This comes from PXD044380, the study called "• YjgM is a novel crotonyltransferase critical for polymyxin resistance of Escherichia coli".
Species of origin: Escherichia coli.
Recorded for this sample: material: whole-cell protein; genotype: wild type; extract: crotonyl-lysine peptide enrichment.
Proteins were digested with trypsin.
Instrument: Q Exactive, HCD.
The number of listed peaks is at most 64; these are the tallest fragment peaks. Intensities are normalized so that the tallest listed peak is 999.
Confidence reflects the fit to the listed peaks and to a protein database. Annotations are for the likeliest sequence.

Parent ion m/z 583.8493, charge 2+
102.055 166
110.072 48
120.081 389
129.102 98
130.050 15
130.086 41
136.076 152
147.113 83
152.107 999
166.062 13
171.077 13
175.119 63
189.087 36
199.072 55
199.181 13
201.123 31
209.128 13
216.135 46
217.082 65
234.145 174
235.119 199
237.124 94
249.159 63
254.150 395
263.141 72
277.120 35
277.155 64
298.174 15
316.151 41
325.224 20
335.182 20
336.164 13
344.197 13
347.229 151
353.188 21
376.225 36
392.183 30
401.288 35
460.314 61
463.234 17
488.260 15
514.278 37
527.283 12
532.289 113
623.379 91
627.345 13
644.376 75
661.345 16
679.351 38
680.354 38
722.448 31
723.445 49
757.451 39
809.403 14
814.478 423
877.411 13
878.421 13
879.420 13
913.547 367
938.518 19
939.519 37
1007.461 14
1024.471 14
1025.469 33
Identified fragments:
102.06 → immonium E
175.12 → y1
237.12 → b2-NH3
254.15 → b2
325.22 → a3
401.29 → y3
627.35 → y5-NH3
644.38 → y5
757.45 → y6
814.48 → y7
913.55 → y8
Possible identities:
1. GK[Crotonyl]VGINELLR (high)
PTMs: crotonylation on K2 | Elemental formula: C52H91N15O15 | Precursor mass error: +1.8 ppm | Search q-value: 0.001 | From protein: 2,3,4,5-tetrahydropyridine-2,6-dicarboxylate N-succinyltransferase (dapD, Q8X8Y7) | Location: 262-271 | Species: Escherichia coli | Order not fixed by the main ion series: G1-K2, N6-E7